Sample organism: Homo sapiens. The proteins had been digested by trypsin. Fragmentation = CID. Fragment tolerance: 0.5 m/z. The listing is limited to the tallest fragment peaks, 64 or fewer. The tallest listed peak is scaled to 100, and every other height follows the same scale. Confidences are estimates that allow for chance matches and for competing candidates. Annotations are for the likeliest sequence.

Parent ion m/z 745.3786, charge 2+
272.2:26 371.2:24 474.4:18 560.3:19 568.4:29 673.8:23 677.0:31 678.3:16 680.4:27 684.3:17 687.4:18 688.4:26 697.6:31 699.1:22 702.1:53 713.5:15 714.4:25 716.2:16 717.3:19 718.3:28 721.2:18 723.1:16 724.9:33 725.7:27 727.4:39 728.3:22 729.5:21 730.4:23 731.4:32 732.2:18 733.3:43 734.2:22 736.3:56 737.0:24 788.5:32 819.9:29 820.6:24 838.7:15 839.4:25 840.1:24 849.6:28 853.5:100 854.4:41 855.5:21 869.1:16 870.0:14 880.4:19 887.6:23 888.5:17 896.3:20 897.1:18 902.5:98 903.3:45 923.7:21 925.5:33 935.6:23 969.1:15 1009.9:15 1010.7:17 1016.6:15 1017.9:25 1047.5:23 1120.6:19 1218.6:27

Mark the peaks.
y2 = 272.2, y3 = 371.2, y6 = 731.4, y7 = 788.5, y8 = 887.6, y9 = 1047.5, b11 = 1218.6, b6-H2O = 684.3, prec-H2O^2+ = 736.3, y6 M+1 = 732.2

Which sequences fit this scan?
#1 ESIIC[Carbamidomethyl]VGSSWVPR (0.98)

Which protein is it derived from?
Leucine-rich repeat LGI family member 2 (LGI2, Q8N0V4), residues 45 to 57.